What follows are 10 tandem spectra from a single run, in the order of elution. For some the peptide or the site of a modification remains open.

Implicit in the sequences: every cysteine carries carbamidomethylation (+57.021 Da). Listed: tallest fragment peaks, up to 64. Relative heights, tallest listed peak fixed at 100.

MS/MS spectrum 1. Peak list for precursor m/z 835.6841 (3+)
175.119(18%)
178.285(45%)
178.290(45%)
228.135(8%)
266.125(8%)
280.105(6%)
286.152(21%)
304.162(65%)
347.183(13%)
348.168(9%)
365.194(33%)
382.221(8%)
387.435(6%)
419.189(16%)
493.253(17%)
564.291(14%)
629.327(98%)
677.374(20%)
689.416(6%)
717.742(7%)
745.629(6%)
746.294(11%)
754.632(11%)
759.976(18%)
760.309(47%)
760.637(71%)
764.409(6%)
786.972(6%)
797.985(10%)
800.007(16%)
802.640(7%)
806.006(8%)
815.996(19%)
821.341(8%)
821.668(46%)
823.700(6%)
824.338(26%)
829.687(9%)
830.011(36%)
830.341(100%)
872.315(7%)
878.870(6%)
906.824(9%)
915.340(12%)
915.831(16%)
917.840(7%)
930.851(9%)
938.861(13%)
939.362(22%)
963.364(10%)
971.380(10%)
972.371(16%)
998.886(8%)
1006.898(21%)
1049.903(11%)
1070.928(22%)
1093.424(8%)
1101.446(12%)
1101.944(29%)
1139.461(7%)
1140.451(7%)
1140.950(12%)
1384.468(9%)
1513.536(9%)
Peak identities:
  175.119 y1
  304.162 y2
  419.189 y3
  629.327 y5
  971.380 y16^2
  1006.898 y17^2
  1070.928 y18^2
  1139.461 y19^2
  759.976 y19^3
  797.985 y20^3
  228.135 b2
  365.194 b3
  493.253 b4
  564.291 b5
  677.374 b6
  764.409 b7
  938.861 b16^2
  1101.446 b19^2
  286.152 y2-H2O
  347.183 b3-H2O
  348.168 b3-NH3
  829.687 precursor-H2O^3
  830.011 precursor-NH3^3
  760.309 y19^3 iso1
  760.637 y19^3 iso2
  830.341 precursor-NH3^3 iso1
  939.362 b16^2 iso1
  1101.944 b19^2 iso1
Leading candidate: LNHQAISATHCCECGDPIDER and a sodium ion in place of a proton (+21.982 Da), position not fixed by the fragments
Posterior probability: 90%
Other candidates: n/a

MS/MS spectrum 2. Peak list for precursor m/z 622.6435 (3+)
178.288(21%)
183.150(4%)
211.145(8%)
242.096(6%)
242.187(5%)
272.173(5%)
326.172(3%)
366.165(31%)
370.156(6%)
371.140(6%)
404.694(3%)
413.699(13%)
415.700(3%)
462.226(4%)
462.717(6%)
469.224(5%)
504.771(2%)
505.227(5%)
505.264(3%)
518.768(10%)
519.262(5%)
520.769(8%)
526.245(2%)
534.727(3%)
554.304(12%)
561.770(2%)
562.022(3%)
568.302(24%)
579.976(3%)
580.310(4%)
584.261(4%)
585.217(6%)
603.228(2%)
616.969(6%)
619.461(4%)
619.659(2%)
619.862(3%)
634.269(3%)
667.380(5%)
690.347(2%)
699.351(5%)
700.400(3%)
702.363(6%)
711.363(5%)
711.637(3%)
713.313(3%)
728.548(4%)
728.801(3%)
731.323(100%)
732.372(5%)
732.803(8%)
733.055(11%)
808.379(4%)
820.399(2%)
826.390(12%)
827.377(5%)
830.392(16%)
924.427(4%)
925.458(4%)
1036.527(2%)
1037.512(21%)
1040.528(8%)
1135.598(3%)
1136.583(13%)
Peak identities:
  505.227 y4
  634.269 y5
  731.323 y6
  366.165 y6^2
  830.392 y7
  415.700 y7^2
  1040.528 y9
  520.769 y9^2
  690.347 y13^2
  826.390 b8
  413.699 b8^2
  462.226 b9^2
  1036.527 b10
  518.768 b10^2
  1135.598 b11
  568.302 b11^2
  713.313 y6-H2O
  925.458 y8-H2O
  242.096 b2-H2O
  370.156 b3-H2O
  371.140 b3-NH3
  469.224 b4-H2O
  526.245 b5-H2O
  711.363 b7-H2O
  808.379 b8-H2O
  404.694 b8-H2O^2
  616.969 precursor-NH3^3
  183.150 internal PL-CO
  211.145 internal PL
  326.172 internal VPE
  585.217 internal PEEND
Leading candidate: QMQVGGKD(-h2o)PLVPEENDK
Posterior probability: 35%
Other candidates: other, 65%

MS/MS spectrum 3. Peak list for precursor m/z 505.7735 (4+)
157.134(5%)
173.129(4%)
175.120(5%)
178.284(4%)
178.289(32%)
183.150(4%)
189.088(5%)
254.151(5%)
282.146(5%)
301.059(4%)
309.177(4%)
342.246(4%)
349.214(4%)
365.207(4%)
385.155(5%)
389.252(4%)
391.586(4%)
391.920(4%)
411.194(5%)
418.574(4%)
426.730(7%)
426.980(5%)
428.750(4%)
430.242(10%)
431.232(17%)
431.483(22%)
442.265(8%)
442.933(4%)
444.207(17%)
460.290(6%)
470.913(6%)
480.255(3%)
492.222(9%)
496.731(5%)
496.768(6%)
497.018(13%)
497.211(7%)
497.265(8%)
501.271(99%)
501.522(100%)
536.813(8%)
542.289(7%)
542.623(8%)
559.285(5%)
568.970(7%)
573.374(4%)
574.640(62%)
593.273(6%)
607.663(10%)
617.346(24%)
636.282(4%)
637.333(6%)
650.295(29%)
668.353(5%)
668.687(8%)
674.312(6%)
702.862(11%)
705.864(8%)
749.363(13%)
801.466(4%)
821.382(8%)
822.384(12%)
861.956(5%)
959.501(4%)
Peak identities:
  175.120 y1
  492.222 y4
  593.273 y5
  650.295 y6
  749.363 y7
  959.501 y9
  480.255 y9^2
  637.333 y12^2
  705.864 y13^2
  470.913 y13^3
  542.289 y15^3
  574.640 y16^3
  431.232 y16^4
  607.663 y17^3
  282.146 b3-NH3
  365.207 b7-H2O^2
  501.271 precursor-H2O^4
  501.522 precursor-NH3^4
  431.483 y16^4 iso1
  542.623 y15^3 iso1
Leading candidate: QAVPTLHADKPLVGTGMER
Posterior probability: 75%
Other candidates: other, 25%

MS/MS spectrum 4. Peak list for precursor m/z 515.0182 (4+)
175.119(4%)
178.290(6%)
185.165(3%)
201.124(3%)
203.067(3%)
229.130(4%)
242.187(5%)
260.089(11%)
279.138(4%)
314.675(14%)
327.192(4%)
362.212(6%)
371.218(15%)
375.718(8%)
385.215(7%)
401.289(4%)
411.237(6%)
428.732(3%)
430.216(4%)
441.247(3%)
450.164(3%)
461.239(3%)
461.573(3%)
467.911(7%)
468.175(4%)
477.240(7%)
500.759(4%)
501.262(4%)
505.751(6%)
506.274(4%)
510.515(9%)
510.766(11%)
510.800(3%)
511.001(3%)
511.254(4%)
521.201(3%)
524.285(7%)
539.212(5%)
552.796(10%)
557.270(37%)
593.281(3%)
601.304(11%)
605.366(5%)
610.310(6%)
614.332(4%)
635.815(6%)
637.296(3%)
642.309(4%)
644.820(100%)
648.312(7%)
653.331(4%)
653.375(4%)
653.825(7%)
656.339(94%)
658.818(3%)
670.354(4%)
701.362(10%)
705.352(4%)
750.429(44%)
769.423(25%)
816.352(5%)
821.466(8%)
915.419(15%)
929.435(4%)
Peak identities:
  175.119 y1
  401.289 y3
  653.375 y5
  327.192 y5^2
  750.429 y6
  375.718 y6^2
  821.466 y7
  411.237 y7^2
  524.285 y9^2
  552.796 y10^2
  601.304 y11^2
  644.820 y12^2
  430.216 y12^3
  701.362 y13^2
  467.911 y13^3
  653.331 y18^3
  557.270 b5
  279.138 b5^2
  656.339 b6
  769.423 b7
  428.732 b8^2
  477.240 b9^2
  505.751 b10^2
  635.815 y12-H2O^2
  201.124 a2
  510.515 precursor-H2O^4
  510.766 precursor-NH3^4
Leading candidate: VERGDVISD(-h2o)GPEAPHDILR
Posterior probability: 75%
Other candidates: VERGDVIS(-h2o)DGPEAPHDILR, 15%

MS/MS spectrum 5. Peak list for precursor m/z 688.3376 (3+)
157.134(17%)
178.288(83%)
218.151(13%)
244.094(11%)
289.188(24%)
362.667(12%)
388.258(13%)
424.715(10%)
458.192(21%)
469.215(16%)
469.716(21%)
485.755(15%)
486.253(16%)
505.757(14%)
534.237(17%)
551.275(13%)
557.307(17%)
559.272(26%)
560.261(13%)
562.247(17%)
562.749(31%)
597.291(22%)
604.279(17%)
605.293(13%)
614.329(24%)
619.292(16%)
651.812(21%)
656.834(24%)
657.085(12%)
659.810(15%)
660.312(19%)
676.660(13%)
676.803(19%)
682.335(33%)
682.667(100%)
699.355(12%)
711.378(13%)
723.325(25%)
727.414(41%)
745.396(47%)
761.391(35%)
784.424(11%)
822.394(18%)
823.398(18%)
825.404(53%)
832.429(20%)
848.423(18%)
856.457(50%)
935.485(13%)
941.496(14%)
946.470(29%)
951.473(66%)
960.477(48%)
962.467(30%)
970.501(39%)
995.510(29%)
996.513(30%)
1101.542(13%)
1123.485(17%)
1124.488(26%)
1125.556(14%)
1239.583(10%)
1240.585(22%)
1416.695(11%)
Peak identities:
  218.151 y2
  289.188 y3
  388.258 y4
  761.391 y7
  848.423 y8
  424.715 y8^2
  962.467 y9
  604.279 y11^2
  557.307 b5
  614.329 b6
  727.414 b7
  856.457 b8
  970.501 b9
  485.755 b9^2
  1101.542 b10
  551.275 b10^2
  651.812 b12^2
  784.424 y8-CH4SO
  682.335 precursor-H2O^3
  682.667 precursor-NH3^3
  486.253 b9^2 iso1
Leading candidate: RATIDGLENMNSPEM(ox)VAAK
Posterior probability: 90%
Other candidates: RATIDGLENM(ox)NSPEMVAAK, 5%

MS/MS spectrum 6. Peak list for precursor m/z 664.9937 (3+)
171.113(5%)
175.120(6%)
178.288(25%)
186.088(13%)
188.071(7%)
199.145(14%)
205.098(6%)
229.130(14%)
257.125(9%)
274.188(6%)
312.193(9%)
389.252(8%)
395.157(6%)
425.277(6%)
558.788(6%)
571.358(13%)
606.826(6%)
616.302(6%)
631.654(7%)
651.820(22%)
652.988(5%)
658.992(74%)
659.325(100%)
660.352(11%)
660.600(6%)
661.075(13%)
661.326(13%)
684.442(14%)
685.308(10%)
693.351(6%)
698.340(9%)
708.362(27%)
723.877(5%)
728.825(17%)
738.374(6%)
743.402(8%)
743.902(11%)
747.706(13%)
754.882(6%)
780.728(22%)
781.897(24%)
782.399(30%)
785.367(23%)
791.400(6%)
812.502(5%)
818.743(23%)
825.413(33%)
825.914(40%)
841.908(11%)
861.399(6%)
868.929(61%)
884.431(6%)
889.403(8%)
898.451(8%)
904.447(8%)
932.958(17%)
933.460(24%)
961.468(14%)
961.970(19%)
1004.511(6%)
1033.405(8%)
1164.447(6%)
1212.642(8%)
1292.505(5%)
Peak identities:
  175.120 y1
  274.188 y2
  861.399 y7
  558.788 y9^2
  616.302 y10^2
  651.820 y11^2
  708.362 y12^2
  781.897 y13^2
  825.413 y14^2
  868.929 y15^2
  904.447 y16^2
  932.958 y17^2
  961.468 y18^2
  186.088 b3
  257.125 b4
  229.130 a4
  658.992 precursor-H2O^3
  659.325 precursor-NH3^3
  782.399 y13^2 iso1
  825.914 y14^2 iso1
  933.460 y17^2 iso1
  961.970 y18^2 iso1
Leading candidate: AGGASSFLADRVEE(me)EGEVR
Posterior probability: 20%
Other candidates: AGGASSFLADRVE(me)EEGEVR, 20%; AGGASSFLADRVEEE(me)GEVR, 20%; AGGASSFLADRVEEEGE(me)VR, 20%

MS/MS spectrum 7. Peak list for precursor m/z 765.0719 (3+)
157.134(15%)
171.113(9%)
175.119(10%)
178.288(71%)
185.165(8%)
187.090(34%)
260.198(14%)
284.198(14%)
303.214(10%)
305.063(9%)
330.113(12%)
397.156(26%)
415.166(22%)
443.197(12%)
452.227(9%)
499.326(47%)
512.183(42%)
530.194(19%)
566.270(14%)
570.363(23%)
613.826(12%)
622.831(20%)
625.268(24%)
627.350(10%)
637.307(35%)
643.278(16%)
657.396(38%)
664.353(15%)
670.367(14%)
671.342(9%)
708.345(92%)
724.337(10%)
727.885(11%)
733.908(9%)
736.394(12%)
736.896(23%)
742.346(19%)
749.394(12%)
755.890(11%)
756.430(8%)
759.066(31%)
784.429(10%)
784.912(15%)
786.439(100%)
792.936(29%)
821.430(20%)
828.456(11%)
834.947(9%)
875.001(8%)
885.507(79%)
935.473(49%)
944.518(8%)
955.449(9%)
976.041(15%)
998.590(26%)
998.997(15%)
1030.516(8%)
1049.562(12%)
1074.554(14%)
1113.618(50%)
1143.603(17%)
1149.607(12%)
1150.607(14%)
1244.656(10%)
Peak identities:
  175.119 y1
  452.227 y4
  566.270 y5
  637.307 y6
  708.345 y7
  821.430 y8
  935.473 y9
  1149.607 y11
  1030.516 b11
  1143.603 b12
  1244.656 b13
  622.831 b13^2
  736.394 b15^2
  792.936 b16^2
  828.456 b17^2
  613.826 b13-H2O^2
  670.367 b14-H2O^2
  727.885 b15-NH3^2
  784.429 b16-NH3^2
  759.066 precursor-NH3^3
  736.896 b15^2 iso1
  1150.607 y11 iso1
Leading candidate: KSEALTAGNTGLTLNIAANYGGR picked at isotope +1
Posterior probability: 90%
Other candidates: n/a

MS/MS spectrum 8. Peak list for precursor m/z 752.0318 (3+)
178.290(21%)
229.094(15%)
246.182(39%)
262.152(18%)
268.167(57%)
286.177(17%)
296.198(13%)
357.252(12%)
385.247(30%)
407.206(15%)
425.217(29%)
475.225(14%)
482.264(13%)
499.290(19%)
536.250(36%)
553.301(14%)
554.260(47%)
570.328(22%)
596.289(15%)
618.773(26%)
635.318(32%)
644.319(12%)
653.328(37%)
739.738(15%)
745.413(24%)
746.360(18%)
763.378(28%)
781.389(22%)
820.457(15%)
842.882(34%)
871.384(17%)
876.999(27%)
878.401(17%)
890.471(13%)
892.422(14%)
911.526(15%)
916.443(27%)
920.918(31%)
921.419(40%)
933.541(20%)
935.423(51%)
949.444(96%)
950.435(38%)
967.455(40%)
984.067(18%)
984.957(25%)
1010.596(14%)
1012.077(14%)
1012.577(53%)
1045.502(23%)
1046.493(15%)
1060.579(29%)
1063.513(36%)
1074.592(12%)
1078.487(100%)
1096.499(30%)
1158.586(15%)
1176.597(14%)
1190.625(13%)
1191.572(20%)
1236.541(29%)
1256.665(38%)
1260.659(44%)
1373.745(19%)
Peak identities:
  262.152 y2
  425.217 y3
  554.260 y4
  653.328 y5
  781.389 y6
  892.422 y7
  949.444 y8
  475.225 y8^2
  1078.487 y9
  1191.572 y10
  596.289 y10^2
  842.882 y15^2
  878.401 y16^2
  935.423 y17^2
  984.957 y18^2
  286.177 b3
  385.247 b4
  499.290 b5
  570.328 b6
  916.443 b10
  1063.513 b11
  1176.597 b12
  407.206 y3-H2O
  536.250 y4-H2O
  635.318 y5-H2O
  763.378 y6-H2O
  268.167 b3-H2O
  482.264 b5-NH3
  553.301 b6-NH3
  1045.502 b11-H2O
  1046.493 b11-NH3
  1158.586 b12-H2O
  357.252 a4
  746.360 precursor-NH3^3
Leading candidate: ATIVNAGSSDFLEGE(-h2o)QVEYSR
Posterior probability: 60%
Other candidates: ATIVNAGSSDFLE(-h2o)GEQVEYSR, 20%; ATIVNAGSSDFLEGEQVE(-h2o)YSR, 5%; other, 15%

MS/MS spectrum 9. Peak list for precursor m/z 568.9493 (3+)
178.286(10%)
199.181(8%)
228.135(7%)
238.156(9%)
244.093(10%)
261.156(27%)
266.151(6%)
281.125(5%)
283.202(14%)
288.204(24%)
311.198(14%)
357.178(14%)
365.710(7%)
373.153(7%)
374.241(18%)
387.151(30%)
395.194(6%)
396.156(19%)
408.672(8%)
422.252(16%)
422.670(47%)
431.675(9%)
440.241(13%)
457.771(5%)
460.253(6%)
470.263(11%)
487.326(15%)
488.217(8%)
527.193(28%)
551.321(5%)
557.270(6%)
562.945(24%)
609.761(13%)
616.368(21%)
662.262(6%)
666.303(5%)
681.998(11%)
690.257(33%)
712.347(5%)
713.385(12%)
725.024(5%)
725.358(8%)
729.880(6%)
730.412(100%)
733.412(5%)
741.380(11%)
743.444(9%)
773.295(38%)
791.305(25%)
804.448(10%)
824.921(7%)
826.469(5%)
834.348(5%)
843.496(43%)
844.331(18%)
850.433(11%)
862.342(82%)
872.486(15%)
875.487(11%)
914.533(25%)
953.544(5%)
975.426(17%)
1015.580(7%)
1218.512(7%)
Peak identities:
  261.156 y2
  374.241 y3
  487.326 y4
  616.368 y5
  730.412 y6
  365.710 y6^2
  843.496 y7
  422.252 y7^2
  914.533 y8
  457.771 y8^2
  1015.580 y9
  281.125 b2
  396.156 b3
  527.193 b4
  690.257 b5
  791.305 b6
  862.342 b7
  431.675 b7^2
  975.426 b8
  488.217 b8^2
  1218.512 b10
  609.761 b10^2
  666.303 b11^2
  713.385 y6-NH3
  826.469 y7-NH3
  773.295 b6-H2O
  387.151 b6-H2O^2
  844.331 b7-H2O
  422.670 b7-H2O^2
  662.262 a5
  834.348 a7
  562.945 precursor-H2O^3
  228.135 internal IN
  244.093 internal NE
  357.178 internal INE
  470.263 internal INEL
Leading candidate: HE(me)DMYTAINELINK
Posterior probability: 85%
Other candidates: other, 15%

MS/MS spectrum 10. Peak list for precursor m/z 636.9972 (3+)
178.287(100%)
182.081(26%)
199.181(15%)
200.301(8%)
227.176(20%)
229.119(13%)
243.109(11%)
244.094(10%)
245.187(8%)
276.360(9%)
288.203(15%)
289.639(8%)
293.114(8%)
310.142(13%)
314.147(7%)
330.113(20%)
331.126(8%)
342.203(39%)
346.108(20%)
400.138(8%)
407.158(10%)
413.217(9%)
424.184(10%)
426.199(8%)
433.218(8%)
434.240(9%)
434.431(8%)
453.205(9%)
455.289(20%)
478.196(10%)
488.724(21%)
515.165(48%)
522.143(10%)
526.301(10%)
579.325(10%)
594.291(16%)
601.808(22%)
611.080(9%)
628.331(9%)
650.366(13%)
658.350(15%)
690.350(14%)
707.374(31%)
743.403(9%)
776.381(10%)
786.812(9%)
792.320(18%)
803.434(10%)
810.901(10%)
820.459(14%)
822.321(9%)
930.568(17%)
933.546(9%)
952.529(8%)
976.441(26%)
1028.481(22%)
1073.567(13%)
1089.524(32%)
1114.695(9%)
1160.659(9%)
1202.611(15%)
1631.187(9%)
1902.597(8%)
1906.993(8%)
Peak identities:
  182.081 y1
  310.142 y2
  424.184 y3
  594.291 y5
  707.374 y6
  820.459 y7
  933.546 y8
  244.094 b3
  331.126 b4
  792.320 b8
  976.441 b10
  1089.524 b11
  1202.611 b12
  293.114 y2-NH3
  407.158 y3-NH3
  478.196 y4-NH3
  690.350 y6-NH3
  803.434 y7-NH3
  314.147 internal ANQ
  413.217 internal VANQ
Leading candidate: GDASDAQFIALLIVANQY
Posterior probability: 99%
Other candidates: n/a

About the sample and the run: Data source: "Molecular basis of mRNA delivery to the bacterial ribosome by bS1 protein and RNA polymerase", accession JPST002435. The sample is from Escherichia coli. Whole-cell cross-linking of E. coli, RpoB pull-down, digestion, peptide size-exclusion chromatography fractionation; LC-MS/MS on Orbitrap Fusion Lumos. Enzymatic digestion was performed using trypsin. Instrument: Orbitrap Fusion Lumos, HCD.